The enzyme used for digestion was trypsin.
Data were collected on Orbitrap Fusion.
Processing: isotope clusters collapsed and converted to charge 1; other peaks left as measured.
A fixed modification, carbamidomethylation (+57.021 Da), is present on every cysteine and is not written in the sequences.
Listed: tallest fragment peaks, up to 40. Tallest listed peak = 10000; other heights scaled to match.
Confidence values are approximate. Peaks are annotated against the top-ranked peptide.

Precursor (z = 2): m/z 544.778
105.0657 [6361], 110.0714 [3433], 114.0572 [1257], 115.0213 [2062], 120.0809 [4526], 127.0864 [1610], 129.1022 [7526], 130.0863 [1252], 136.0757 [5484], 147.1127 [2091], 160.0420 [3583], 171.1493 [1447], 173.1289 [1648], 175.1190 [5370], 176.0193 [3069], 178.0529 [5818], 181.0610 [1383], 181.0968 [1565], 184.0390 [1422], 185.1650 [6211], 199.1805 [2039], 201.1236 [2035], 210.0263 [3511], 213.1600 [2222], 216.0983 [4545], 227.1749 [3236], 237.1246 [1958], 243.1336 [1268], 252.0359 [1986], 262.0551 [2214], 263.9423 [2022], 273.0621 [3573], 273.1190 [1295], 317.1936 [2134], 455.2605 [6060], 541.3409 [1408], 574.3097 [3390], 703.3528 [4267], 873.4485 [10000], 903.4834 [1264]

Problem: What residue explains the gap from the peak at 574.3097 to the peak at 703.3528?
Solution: Gap 129.0431: glutamate (E), residue mass 129.0426.

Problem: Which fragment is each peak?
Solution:
mz,ion
175.1190,y1
317.1936,y3
574.3097,y5
703.3528,y6
216.0983,b2
273.1190,b3

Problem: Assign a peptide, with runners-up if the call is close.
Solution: SQGLEAWAAR
Confidence: very high
Not ruled out: none